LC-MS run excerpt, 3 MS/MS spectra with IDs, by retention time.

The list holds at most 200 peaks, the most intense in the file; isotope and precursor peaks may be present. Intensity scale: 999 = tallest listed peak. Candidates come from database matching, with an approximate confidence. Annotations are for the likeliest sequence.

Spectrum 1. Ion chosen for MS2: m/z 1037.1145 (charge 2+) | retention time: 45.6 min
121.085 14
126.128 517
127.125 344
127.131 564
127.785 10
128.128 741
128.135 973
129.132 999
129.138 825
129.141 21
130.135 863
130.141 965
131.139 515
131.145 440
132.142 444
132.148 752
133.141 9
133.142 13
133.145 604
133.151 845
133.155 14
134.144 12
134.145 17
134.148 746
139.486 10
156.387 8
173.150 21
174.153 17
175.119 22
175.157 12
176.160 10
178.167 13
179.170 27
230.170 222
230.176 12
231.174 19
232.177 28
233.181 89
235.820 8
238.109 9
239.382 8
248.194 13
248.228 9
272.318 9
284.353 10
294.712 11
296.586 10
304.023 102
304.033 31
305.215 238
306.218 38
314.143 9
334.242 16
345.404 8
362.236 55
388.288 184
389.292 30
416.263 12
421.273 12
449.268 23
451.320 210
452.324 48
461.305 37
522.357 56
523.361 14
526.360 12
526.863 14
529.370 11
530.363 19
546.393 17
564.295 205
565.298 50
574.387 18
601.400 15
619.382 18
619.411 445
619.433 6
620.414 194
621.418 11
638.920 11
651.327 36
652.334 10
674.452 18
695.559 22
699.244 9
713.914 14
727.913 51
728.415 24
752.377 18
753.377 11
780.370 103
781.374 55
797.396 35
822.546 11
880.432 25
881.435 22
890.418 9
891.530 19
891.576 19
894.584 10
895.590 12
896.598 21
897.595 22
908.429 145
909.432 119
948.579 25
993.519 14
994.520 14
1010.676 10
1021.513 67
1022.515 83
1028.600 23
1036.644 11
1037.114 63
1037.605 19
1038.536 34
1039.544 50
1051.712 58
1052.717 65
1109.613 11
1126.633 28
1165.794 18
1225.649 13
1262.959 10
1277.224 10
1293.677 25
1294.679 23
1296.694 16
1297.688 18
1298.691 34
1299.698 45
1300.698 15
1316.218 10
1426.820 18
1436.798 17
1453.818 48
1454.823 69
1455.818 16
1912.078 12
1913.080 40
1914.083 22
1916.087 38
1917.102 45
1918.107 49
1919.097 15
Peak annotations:
m/z 451.320: y1 +K(tmtpro)
m/z 522.357: y2 +A
m/z 619.411: y3 +P
m/z 1051.712: y4 +K(tmtpro)
m/z 362.236: b1 +(tmtpro)-G
m/z 449.268: b2 +S
m/z 564.295: b3 +D
m/z 651.327: b4 +S
m/z 780.370: b5 +E
m/z 908.429: b6 +Q
m/z 1021.513: b7 +L
m/z 1453.818: b8 +K(tmtpro)
m/z 601.400: y3-18
m/z 574.387: y5-17(2+)
m/z 890.418: b6-18
m/z 1436.798: b8-17
m/z 334.242: a1
m/z 421.273: a2
m/z 752.377: a5
m/z 880.432: a6
m/z 993.519: a7
m/z 674.452: int QLK(tmtpro)
m/z 305.215: intact tag
m/z 126.128: reporter
m/z 127.125: reporter
m/z 127.131: reporter
m/z 128.128: reporter
m/z 128.135: reporter
m/z 129.132: reporter
m/z 129.138: reporter
m/z 129.141: reporter
m/z 130.135: reporter
m/z 130.141: reporter
m/z 131.139: reporter
m/z 131.145: reporter
m/z 132.142: reporter
m/z 132.148: reporter
m/z 133.141: reporter
m/z 133.142: reporter
m/z 133.145: reporter
m/z 133.151: reporter
m/z 133.155: reporter
m/z 134.144: reporter
m/z 134.145: reporter
m/z 134.148: reporter
m/z 306.218: intact tag+i
m/z 452.324: y1+i
m/z 523.361: y2+i
m/z 565.298: b3+i
m/z 620.414: y3+i
m/z 621.418: y3+2i
m/z 652.334: b4+i
m/z 753.377: a5+i
m/z 781.374: b5+i
m/z 881.435: a6+i
m/z 909.432: b6+i
m/z 994.520: a7+i
m/z 1022.515: b7+i
m/z 1052.717: y4+i
m/z 1454.823: b8+i
m/z 1455.818: b8+2i
Best match: (tmtpro)-GSDSEQLK(tmtpro)PAK(tmtpro) with an M+1 precursor
ID confidence: 0.99
Not ruled out: n/a

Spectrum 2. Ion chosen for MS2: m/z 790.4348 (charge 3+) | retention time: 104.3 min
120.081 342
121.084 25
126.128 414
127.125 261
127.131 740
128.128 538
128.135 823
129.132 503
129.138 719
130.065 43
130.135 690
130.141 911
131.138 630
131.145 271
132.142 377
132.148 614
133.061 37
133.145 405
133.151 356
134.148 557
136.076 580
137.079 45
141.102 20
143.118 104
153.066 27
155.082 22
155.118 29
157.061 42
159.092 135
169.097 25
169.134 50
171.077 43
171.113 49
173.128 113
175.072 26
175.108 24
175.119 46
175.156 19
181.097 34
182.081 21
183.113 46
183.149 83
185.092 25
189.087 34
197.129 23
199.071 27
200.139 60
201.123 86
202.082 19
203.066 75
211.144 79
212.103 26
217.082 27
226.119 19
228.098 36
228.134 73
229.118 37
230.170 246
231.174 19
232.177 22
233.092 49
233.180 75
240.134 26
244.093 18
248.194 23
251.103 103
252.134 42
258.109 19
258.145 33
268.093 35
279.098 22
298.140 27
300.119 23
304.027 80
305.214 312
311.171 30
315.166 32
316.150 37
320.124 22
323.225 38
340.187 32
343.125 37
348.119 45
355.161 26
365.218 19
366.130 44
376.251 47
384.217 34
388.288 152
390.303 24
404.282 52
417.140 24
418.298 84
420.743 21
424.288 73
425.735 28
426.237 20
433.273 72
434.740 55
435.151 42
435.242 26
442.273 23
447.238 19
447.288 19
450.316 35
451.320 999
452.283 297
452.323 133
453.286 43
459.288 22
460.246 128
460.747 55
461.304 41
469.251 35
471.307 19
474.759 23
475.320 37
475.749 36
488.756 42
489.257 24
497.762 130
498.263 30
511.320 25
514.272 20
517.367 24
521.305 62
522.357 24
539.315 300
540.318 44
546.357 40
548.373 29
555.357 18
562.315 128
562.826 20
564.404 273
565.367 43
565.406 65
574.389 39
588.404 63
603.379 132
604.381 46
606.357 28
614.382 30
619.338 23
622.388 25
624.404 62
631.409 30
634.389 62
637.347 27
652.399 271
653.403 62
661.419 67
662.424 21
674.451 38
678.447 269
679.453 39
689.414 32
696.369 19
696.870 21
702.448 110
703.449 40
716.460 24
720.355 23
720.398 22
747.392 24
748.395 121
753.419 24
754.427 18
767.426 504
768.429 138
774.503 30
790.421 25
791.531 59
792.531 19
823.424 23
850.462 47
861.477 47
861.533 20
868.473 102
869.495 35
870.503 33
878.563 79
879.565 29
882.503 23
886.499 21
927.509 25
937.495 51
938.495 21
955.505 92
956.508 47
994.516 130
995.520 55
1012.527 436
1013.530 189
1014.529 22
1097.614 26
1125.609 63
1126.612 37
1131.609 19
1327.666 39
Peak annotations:
m/z 451.320: y1 +K(tmtpro)
m/z 564.404: y2 +I
m/z 678.447: y3 +N
m/z 878.563: y5 +SL
m/z 452.283: b1 +(tmtpro)-F
m/z 539.315: b2 +S
m/z 652.399: b3 +I
m/z 767.426: b4 +D
m/z 868.473: b5 +T
m/z 955.505: b6 +S
m/z 1012.527: b7 +G
m/z 1125.609: b8 +I
m/z 1327.666: b10 +SD
m/z 661.419: y3-17
m/z 774.503: y4-17
m/z 861.533: y5-17
m/z 521.305: b2-18
m/z 634.389: b3-18
m/z 850.462: b5-18
m/z 937.495: b6-18
m/z 994.516: b7-18
m/z 424.288: a1
m/z 511.320: a2
m/z 624.404: a3
m/z 927.509: a6
m/z 1097.614: a8
m/z 143.118: int GI-28
m/z 171.077: int TS-18
m/z 171.113: int GI
m/z 173.128: int SI-28
m/z 175.072: int SD-28
m/z 183.113: int SI-18
m/z 189.087: int TS
m/z 199.071: int DT-18
m/z 200.139: int LN-28
m/z 201.123: int SI
m/z 203.066: int SD
m/z 217.082: int DT
m/z 228.134: int LN
m/z 229.118: int ID
m/z 233.092: int YS-18
m/z 240.134: int SGI-18
m/z 251.103: int YS
m/z 258.145: int SGI
m/z 279.098: int DY
m/z 298.140: int SID-18
m/z 315.166: int SLN
m/z 316.150: int SID
m/z 348.119: int SDY-18
m/z 366.130: int SDY
m/z 120.081: imm. F
m/z 136.076: imm. Y
m/z 305.214: intact tag
m/z 126.128: reporter
m/z 127.125: reporter
m/z 127.131: reporter
m/z 128.128: reporter
m/z 128.135: reporter
m/z 129.132: reporter
m/z 129.138: reporter
m/z 130.135: reporter
m/z 130.141: reporter
m/z 131.138: reporter
m/z 131.145: reporter
m/z 132.142: reporter
m/z 132.148: reporter
m/z 133.145: reporter
m/z 133.151: reporter
m/z 134.148: reporter
m/z 121.084: imm. F+i
m/z 137.079: imm. Y+i
m/z 452.323: y1+i
m/z 453.286: b1+i
m/z 540.318: b2+i
m/z 565.406: y2+i
m/z 653.403: b3+i
m/z 662.424: y3-17+i
m/z 679.453: y3+i
m/z 768.429: b4+i
m/z 879.565: y5+i
m/z 938.495: b6-18+i
m/z 956.508: b6+i
m/z 995.520: b7-18+i
m/z 1013.530: b7+i
m/z 1014.529: b7+2i
m/z 1126.612: b8+i
Best match: (tmtpro)-FSIDTSGISDYSLNIK(tmtpro) with an M+1 precursor
ID confidence: 0.99
Not ruled out: n/a

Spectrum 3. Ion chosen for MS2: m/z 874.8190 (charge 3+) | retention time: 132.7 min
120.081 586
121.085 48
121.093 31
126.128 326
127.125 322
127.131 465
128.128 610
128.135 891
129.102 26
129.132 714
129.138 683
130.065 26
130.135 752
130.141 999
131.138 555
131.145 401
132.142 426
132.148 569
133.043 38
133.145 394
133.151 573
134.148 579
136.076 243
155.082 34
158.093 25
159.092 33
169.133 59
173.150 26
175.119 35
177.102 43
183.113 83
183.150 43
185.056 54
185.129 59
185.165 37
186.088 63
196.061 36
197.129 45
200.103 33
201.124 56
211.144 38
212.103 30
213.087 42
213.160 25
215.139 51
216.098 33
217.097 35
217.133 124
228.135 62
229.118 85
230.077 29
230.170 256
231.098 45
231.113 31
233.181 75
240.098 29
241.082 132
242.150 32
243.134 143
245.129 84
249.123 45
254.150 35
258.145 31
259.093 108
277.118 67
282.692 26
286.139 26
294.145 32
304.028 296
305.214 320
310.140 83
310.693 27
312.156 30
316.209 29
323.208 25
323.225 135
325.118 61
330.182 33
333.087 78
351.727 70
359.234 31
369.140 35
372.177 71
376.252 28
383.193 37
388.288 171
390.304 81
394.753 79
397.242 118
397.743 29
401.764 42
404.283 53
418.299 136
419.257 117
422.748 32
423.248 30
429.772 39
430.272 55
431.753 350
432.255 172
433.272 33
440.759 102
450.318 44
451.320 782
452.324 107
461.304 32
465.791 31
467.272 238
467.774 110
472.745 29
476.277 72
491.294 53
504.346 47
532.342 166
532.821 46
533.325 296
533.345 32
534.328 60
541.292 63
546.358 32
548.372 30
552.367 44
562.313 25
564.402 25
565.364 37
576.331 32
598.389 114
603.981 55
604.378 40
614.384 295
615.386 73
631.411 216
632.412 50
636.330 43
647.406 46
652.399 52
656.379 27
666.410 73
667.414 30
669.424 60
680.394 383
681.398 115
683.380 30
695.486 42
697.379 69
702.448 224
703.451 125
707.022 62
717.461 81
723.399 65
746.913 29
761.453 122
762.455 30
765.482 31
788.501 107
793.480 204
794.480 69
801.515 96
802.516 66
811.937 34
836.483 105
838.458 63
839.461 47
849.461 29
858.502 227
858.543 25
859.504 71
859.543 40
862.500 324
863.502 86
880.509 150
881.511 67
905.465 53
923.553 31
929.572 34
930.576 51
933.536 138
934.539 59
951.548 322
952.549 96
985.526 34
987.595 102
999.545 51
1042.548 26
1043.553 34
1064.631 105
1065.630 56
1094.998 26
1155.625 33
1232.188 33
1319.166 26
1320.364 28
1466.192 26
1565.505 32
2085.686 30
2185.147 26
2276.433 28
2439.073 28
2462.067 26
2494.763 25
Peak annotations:
m/z 451.320: y1 +K(tmtpro)
m/z 614.384: y2 +Y
m/z 761.453: y3 +F
m/z 858.502: y4 +P
m/z 418.299: b1 +(tmtpro)-L
m/z 533.325: b2 +D
m/z 680.394: b3 +F
m/z 793.480: b4 +L
m/z 880.509: b5 +S
m/z 951.548: b6 +A
m/z 1064.631: b7 +L
m/z 862.500: b5-18
m/z 933.536: b6-18
m/z 390.304: a1
m/z 652.399: a3
m/z 765.482: a4
m/z 923.553: a6
m/z 372.177: int LEE
m/z 120.081: imm. F
m/z 136.076: imm. Y
m/z 305.214: intact tag
m/z 126.128: reporter
m/z 127.125: reporter
m/z 127.131: reporter
m/z 128.128: reporter
m/z 128.135: reporter
m/z 129.132: reporter
m/z 129.138: reporter
m/z 130.135: reporter
m/z 130.141: reporter
m/z 131.138: reporter
m/z 131.145: reporter
m/z 132.142: reporter
m/z 132.148: reporter
m/z 133.145: reporter
m/z 133.151: reporter
m/z 134.148: reporter
m/z 121.085: imm. F+i
m/z 452.324: y1+i
m/z 534.328: b2+i
m/z 615.386: y2+i
m/z 681.398: b3+i
m/z 762.455: y3+i
m/z 794.480: b4+i
m/z 859.504: y4+i
m/z 863.502: b5-18+i
m/z 881.511: b5+i
m/z 934.539: b6-18+i
m/z 952.549: b6+i
m/z 1065.630: b7+i
Best match: (tmtpro)-LDFLSALEEVIDNPFYK(tmtpro) with an M+1 precursor
ID confidence: 0.99
Not ruled out: n/a

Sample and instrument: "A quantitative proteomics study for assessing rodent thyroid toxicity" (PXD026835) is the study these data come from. Material from Rattus norvegicus was analysed. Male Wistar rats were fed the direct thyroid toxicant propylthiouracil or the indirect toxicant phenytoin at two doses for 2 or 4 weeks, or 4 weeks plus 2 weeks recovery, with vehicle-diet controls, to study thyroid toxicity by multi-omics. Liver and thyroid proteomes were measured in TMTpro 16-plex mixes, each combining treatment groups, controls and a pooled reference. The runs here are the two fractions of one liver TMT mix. Conditions of this sample: strain: Wistar (RjHan:WI), male; material: liver; fraction: 1. Digestion: trypsin. Fragmentation: HCD; instrument: Q Exactive HF.